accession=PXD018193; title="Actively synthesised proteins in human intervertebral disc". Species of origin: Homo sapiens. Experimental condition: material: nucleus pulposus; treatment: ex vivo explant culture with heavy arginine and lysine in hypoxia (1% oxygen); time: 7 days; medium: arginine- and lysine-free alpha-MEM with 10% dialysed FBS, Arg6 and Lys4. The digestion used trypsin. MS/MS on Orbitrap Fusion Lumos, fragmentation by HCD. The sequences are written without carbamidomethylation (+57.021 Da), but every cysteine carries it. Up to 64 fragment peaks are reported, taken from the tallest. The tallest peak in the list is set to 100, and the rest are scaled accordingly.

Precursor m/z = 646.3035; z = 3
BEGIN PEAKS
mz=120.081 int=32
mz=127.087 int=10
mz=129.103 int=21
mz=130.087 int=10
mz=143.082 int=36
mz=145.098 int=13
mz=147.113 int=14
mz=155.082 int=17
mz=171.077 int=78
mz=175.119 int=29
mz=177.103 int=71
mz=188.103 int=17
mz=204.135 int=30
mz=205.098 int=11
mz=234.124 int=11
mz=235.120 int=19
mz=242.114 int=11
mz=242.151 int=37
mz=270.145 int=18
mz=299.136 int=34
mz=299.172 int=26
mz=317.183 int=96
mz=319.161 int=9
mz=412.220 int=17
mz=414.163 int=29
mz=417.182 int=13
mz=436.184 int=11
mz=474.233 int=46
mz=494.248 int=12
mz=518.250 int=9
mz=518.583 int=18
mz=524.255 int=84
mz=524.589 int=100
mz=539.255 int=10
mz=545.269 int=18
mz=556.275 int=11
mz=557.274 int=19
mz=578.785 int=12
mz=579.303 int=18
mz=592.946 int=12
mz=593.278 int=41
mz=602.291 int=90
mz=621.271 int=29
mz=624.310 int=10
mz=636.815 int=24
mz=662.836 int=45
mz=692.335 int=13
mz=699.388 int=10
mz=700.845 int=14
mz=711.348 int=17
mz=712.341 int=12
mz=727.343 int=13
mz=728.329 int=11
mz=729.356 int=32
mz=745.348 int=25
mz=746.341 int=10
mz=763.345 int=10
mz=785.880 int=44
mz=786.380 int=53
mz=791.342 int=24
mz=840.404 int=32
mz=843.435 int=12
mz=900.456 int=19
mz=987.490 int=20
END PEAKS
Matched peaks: -
Match: not identified
Precursor neutral mass: 1935.889 Da